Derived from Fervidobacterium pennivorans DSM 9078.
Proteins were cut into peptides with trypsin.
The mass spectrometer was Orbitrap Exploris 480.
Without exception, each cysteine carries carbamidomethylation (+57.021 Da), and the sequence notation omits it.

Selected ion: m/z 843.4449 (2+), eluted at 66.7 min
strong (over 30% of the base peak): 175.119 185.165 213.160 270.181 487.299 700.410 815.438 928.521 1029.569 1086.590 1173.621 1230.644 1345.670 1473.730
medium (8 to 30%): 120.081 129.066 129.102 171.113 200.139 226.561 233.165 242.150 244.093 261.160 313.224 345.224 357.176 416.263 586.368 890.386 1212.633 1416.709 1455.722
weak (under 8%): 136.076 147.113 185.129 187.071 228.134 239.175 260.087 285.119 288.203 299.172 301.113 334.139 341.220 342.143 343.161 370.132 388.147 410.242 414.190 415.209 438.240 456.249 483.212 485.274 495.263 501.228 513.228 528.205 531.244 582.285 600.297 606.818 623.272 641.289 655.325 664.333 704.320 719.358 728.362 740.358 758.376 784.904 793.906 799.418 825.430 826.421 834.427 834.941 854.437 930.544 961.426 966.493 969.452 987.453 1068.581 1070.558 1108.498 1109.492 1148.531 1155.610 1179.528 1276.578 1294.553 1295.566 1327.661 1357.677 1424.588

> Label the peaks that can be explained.
y1 at 175.12; y2 at 288.20; y3 at 345.22; y4 at 416.26; y5 at 487.30; y6 at 586.37; y7 at 700.41; y8 at 815.44; y9 at 928.52; y10 at 1029.57; y11 at 1086.59; y12 at 1173.62; y13 at 1230.64; y14 at 1345.67; y15 at 1416.71; y16 at 1473.73; y17(2+) at 793.91; b2 at 213.16; b3 at 270.18; b4 at 341.22; b5 at 456.25; b7 at 600.30; y11-H2O at 1068.58; y12-H2O at 1155.61; y13-H2O at 1212.63; y13-H2O(2+) at 606.82; y14-H2O at 1327.66; y14-H2O(2+) at 664.33; y16-H2O at 1455.72; y16-H2O(2+) at 728.36; y17-H2O(2+) at 784.90; b7-H2O at 582.29; b9-H2O at 740.36; a2 at 185.17; a4 at 313.22; internal GA at 129.07; internal LG at 171.11; internal AD at 187.07; internal LGA at 242.15; internal GAD at 244.09; internal DGS at 260.09; internal VAAG at 299.17; internal GADG at 301.11; internal LDN at 343.16; internal LGAD at 357.18

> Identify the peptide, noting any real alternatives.
VLGADGSGTLDNVAAGIR (99%)

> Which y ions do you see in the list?
y1, y2, y3, y4, y5, y6, y7, y8, y9, y10, y11, y12, y13, y14, y15, y16 and y17.

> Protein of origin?
Subtilisin-like serine protease (Ferpe_1165, H9UCM0), residues 225 to 242.

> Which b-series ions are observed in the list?
b2, b3, b4, b5 and b7.